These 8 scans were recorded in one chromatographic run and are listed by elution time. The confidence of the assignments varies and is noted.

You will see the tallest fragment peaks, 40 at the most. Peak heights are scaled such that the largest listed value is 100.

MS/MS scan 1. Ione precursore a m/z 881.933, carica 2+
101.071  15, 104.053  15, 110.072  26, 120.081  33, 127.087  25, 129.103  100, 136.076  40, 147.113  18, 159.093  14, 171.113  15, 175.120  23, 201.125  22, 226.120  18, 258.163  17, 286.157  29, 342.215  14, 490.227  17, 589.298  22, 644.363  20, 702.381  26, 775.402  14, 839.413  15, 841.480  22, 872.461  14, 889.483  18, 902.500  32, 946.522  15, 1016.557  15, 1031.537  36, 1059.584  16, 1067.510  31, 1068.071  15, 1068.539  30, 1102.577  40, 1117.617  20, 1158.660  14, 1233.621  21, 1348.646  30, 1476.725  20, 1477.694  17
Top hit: VWQDMAESIIVEEGR at M+1 (confidence 0.95)
Chemical formula: C76H120N20O26S; Organism: Nitratidesulfovibrio vulgaris
Assignments:
101.071  15 imm Q, 104.053  15 imm M, 110.072  26 n/a, 120.081  33 n/a, 127.087  25 n/a, 129.103  100 n/a, 136.076  40 n/a, 147.113  18 n/a, 159.093  14 imm W, 171.113  15 n/a, 175.120  23 y1, 201.125  22 n/a, 226.120  18 n/a, 258.163  17 a2, 286.157  29 b2, 342.215  14 n/a, 490.227  17 y4, 589.298  22 y5, 644.363  20 n/a, 702.381  26 y6, 775.402  14 n/a, 839.413  15 n/a, 841.480  22 n/a, 872.461  14 n/a, 889.483  18 n/a, 902.500  32 y8, 946.522  15 n/a, 1016.557  15 n/a, 1031.537  36 y9, 1059.584  16 n/a, 1067.510  31 n/a, 1068.071  15 n/a, 1068.539  30 n/a, 1102.577  40 y10, 1117.617  20 n/a, 1158.660  14 n/a, 1233.621  21 y11, 1348.646  30 y12, 1476.725  20 y13, 1477.694  17 n/a

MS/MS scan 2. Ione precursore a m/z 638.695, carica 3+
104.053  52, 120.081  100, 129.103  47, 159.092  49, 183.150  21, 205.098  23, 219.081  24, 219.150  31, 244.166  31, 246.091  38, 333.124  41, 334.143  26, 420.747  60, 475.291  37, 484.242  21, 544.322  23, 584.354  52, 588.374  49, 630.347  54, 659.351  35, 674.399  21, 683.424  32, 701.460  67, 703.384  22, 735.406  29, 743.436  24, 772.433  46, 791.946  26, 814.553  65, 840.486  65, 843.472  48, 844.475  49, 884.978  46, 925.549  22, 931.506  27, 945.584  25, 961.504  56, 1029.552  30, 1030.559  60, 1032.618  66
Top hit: ADTIKIGFDIPLTGDIPK (confidence 0.90)
Chemical formula: C88H144N20O27; Organism: Nitratidesulfovibrio vulgaris
Assignments:
104.053  52 n/a, 120.081  100 imm F, 129.103  47 y1-H2O, 159.092  49 n/a, 183.150  21 n/a, 205.098  23 n/a, 219.081  24 n/a, 219.150  31 n/a, 244.166  31 y2, 246.091  38 n/a, 333.124  41 n/a, 334.143  26 n/a, 420.747  60 y8²⁺, 475.291  37 n/a, 484.242  21 int(PLTGD), 544.322  23 n/a, 584.354  52 n/a, 588.374  49 n/a, 630.347  54 y6, 659.351  35 n/a, 674.399  21 n/a, 683.424  32 n/a, 701.460  67 n/a, 703.384  22 n/a, 735.406  29 n/a, 743.436  24 y7, 772.433  46 n/a, 791.946  26 n/a, 814.553  65 n/a, 840.486  65 y8, 843.472  48 n/a, 844.475  49 n/a, 884.978  46 n/a, 925.549  22 n/a, 931.506  27 n/a, 945.584  25 n/a, 961.504  56 b9, 1029.552  30 n/a, 1030.559  60 n/a, 1032.618  66 n/a

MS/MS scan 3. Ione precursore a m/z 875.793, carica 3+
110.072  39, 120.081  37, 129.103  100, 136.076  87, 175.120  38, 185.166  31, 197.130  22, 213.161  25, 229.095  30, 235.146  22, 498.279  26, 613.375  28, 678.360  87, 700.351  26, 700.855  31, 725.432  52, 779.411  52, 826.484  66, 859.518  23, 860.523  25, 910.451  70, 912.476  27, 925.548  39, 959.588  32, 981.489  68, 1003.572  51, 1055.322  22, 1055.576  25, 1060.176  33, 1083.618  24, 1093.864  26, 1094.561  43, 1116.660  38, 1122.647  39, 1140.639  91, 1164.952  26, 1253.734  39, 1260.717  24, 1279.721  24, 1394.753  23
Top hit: VLTSKVDYFNYSLLAMTPATYAR at M+1 (confidence 0.85)
Chemical formula: C121H186N28O35S; Organism: Nitratidesulfovibrio vulgaris
Assignments:
110.072  39 n/a, 120.081  37 imm F, 129.103  100 n/a, 136.076  87 imm Y, 175.120  38 y1, 185.166  31 a2, 197.130  22 n/a, 213.161  25 b2, 229.095  30 n/a, 235.146  22 n/a, 498.279  26 n/a, 613.375  28 n/a, 678.360  87 y6, 700.351  26 b12-H2O²⁺, 700.855  31 b12-H2O²⁺ isotope, 725.432  52 n/a, 779.411  52 y7, 826.484  66 n/a, 859.518  23 n/a, 860.523  25 n/a, 910.451  70 y8, 912.476  27 n/a, 925.548  39 n/a, 959.588  32 n/a, 981.489  68 y9, 1003.572  51 n/a, 1055.322  22 n/a, 1055.576  25 n/a, 1060.176  33 n/a, 1083.618  24 n/a, 1093.864  26 n/a, 1094.561  43 n/a, 1116.660  38 n/a, 1122.647  39 n/a, 1140.639  91 n/a, 1164.952  26 n/a, 1253.734  39 n/a, 1260.717  24 n/a, 1279.721  24 n/a, 1394.753  23 n/a

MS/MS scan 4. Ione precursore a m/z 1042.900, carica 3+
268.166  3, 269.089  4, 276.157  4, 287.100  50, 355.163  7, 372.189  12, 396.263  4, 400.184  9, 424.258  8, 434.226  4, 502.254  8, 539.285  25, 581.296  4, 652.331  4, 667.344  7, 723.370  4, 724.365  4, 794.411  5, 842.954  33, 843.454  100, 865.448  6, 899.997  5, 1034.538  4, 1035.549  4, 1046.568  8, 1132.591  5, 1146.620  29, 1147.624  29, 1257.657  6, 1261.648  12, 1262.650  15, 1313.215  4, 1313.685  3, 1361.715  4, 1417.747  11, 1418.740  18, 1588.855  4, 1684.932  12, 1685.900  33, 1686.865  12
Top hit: unassigned

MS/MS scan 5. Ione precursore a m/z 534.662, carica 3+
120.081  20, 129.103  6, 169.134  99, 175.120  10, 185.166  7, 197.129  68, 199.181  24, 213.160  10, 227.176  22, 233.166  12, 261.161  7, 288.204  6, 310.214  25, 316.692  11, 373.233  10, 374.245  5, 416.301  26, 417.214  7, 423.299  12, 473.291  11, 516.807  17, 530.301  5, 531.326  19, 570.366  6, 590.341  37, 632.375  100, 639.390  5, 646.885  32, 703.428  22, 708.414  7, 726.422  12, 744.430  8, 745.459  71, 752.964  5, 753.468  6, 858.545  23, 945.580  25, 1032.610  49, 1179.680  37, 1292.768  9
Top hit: PVILFSSLITDKLR (confidence 0.99)
Chemical formula: C75H128N18O20; Organism: Nitratidesulfovibrio vulgaris
Assignments:
120.081  20 imm F, 129.103  6 n/a, 169.134  99 a2, 175.120  10 y1, 185.166  7 int(VI-CO), 197.129  68 b2, 199.181  24 int(IL-CO), 213.160  10 int(VI), 227.176  22 int(IL), 233.166  12 int(LF-CO), 261.161  7 int(LF), 288.204  6 y2, 310.214  25 b3, 316.692  11 y5²⁺, 373.233  10 y6²⁺, 374.245  5 int(ILF), 416.301  26 y3, 417.214  7 n/a, 423.299  12 b4, 473.291  11 y8²⁺, 516.807  17 y9²⁺, 530.301  5 n/a, 531.326  19 y4, 570.366  6 b5, 590.341  37 y10²⁺, 632.375  100 y5, 639.390  5 b6-H2O, 646.885  32 y11²⁺, 703.428  22 y12²⁺, 708.414  7 n/a, 726.422  12 b7-H2O, 744.430  8 b7, 745.459  71 y6, 752.964  5 y13²⁺, 753.468  6 y13²⁺ isotope, 858.545  23 y7, 945.580  25 y8, 1032.610  49 y9, 1179.680  37 y10, 1292.768  9 y11

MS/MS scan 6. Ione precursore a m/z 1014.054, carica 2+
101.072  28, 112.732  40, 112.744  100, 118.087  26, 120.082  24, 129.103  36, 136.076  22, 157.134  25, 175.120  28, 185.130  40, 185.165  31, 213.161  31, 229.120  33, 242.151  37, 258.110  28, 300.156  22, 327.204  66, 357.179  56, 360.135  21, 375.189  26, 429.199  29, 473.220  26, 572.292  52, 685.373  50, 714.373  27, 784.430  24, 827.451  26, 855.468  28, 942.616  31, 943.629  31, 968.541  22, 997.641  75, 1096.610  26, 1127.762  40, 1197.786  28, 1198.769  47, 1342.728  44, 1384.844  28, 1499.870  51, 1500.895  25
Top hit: IVNMNIAAVDKAIDALQEV (confidence 0.90)
Chemical formula: C88H151N23O29S; Organism: Nitratidesulfovibrio vulgaris
Assignments:
101.072  28 imm Q, 112.732  40 n/a, 112.744  100 n/a, 118.087  26 y1, 120.082  24 n/a, 129.103  36 n/a, 136.076  22 n/a, 157.134  25 n/a, 175.120  28 n/a, 185.130  40 n/a, 185.165  31 a2, 213.161  31 b2, 229.120  33 y2-H2O, 242.151  37 int(AAV), 258.110  28 n/a, 300.156  22 int(AID), 327.204  66 b3, 357.179  56 y3-H2O, 360.135  21 int(NMN), 375.189  26 y3, 429.199  29 n/a, 473.220  26 int(NMNI), 572.292  52 b5, 685.373  50 b6, 714.373  27 n/a, 784.430  24 n/a, 827.451  26 b8, 855.468  28 n/a, 942.616  31 n/a, 943.629  31 n/a, 968.541  22 y9-H2O, 997.641  75 n/a, 1096.610  26 n/a, 1127.762  40 n/a, 1197.786  28 n/a, 1198.769  47 n/a, 1342.728  44 y13, 1384.844  28 n/a, 1499.870  51 n/a, 1500.895  25 n/a

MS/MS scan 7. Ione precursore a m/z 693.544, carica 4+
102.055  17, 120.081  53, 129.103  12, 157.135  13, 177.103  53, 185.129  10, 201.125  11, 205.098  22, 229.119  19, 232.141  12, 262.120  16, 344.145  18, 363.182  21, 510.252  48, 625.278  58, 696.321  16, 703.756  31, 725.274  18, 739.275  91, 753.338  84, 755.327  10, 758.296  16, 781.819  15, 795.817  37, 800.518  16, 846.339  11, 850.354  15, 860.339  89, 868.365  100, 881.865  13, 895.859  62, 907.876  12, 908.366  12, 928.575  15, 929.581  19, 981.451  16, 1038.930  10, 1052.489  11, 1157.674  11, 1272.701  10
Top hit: GFGFVEMNDGDAGAAIEALDGADFMGR + a calcium ion in place of two protons (+37.947 Da) (site open) (confidence 0.40)
Assignments:
102.055  17 imm E, 120.081  53 imm F, 129.103  12 n/a, 157.135  13 int(AI-CO), 177.103  53 a2, 185.129  10 int(AI), 201.125  11 int(VE-CO), 205.098  22 b2, 229.119  19 int(VE), 232.141  12 y2, 262.120  16 b3, 344.145  18 n/a, 363.182  21 y3, 510.252  48 y4, 625.278  58 y5, 696.321  16 y6, 703.756  31 n/a, 725.274  18 n/a, 739.275  91 n/a, 753.338  84 y7, 755.327  10 n/a, 758.296  16 n/a, 781.819  15 n/a, 795.817  37 n/a, 800.518  16 n/a, 846.339  11 n/a, 850.354  15 y8-H2O, 860.339  89 n/a, 868.365  100 y8, 881.865  13 n/a, 895.859  62 n/a, 907.876  12 n/a, 908.366  12 n/a, 928.575  15 n/a, 929.581  19 n/a, 981.451  16 y9, 1038.930  10 n/a, 1052.489  11 y10, 1157.674  11 n/a, 1272.701  10 n/a

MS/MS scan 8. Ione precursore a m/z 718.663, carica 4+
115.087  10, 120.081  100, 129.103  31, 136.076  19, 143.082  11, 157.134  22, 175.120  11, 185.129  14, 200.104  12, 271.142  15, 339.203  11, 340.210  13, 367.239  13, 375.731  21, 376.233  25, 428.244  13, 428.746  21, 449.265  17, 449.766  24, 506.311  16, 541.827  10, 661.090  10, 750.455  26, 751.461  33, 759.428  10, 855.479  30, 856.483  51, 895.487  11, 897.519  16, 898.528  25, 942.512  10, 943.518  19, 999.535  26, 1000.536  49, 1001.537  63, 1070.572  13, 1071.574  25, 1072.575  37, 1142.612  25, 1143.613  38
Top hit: not identified

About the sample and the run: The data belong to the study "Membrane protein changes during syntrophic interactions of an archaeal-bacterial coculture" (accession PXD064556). Species listed for the study: Nitratidesulfovibrio vulgaris str. Hildenborough and Methanococcus maripaludis S2. Sample details: material: whole cells; medium: CCMA medium, anaerobic, 37 °C; time: stationary phase. Digestion of the proteins employed trypsin. Spectra from Orbitrap Exploris 480, fragmentation method HCD.